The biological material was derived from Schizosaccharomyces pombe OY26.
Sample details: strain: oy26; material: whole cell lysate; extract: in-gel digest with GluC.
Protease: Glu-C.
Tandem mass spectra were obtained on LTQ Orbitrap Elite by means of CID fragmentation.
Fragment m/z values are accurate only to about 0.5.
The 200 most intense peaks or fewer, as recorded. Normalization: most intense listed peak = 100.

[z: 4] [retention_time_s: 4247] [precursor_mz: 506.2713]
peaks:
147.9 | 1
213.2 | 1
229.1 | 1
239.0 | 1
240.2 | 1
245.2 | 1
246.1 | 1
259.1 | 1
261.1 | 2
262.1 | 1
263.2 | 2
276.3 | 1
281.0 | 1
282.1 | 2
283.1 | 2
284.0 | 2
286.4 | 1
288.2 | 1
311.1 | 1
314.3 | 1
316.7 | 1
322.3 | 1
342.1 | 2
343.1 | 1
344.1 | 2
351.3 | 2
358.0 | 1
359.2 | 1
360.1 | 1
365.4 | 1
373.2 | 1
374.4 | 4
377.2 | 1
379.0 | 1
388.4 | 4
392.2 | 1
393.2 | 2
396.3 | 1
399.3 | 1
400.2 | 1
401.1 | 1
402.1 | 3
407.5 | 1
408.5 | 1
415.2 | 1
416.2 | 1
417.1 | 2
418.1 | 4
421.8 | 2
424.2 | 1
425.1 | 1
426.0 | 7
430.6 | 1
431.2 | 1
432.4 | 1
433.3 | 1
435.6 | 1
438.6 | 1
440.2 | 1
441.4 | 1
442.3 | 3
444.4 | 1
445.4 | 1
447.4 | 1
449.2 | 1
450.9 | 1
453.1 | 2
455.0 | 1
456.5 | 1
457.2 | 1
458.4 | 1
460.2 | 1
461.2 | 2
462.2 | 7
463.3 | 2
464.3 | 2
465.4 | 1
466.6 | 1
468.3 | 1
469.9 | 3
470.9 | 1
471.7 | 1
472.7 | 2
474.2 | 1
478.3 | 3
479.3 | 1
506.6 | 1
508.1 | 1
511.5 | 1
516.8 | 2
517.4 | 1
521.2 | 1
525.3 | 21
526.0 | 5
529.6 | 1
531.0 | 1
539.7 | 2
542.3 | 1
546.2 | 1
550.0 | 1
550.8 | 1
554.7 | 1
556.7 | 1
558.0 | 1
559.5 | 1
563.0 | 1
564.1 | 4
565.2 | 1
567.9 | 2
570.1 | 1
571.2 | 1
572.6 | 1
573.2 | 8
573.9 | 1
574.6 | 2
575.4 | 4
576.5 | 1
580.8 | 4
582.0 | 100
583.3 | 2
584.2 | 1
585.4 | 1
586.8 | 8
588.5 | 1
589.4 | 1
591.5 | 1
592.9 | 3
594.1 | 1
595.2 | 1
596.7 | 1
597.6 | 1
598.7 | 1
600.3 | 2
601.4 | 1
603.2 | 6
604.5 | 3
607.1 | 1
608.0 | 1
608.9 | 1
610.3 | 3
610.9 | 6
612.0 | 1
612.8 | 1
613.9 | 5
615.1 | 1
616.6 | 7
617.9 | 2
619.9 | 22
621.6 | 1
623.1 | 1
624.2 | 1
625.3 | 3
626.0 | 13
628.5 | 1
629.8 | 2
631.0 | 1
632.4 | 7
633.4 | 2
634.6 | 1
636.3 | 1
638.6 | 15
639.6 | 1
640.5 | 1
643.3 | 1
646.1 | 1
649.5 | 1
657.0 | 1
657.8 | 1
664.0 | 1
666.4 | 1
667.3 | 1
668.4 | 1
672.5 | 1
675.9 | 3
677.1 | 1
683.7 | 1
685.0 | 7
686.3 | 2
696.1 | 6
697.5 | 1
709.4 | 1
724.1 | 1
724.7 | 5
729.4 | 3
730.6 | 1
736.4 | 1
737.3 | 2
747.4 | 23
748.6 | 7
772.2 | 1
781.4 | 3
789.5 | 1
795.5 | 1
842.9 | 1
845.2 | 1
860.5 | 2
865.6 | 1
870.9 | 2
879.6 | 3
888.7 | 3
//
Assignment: GLKHDANNAQLLN[Deamidated]GLKSVE (high, 98%)
Molecular formula: C86H144N26O30
Monoisotopic mass: 2021.0542 Da
Matched intensity: 47%
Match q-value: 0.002
Species: Schizosaccharomyces pombe
Interpreted peaks:
b9++	461.2
y4	462.2
y4 isotope	463.3
b10++	525.3
b11-H2O++ or b11-NH3++	573.2
y5	575.4
y5 isotope	576.5
b11++	582.0
b18-H2O+++	619.9
b18+++	626.0
y6	632.4
y6 isotope	633.4
b12++	638.6
b13++	696.1
y7-H2O	729.4
y7	747.4
y7 isotope	748.6
b17++	888.7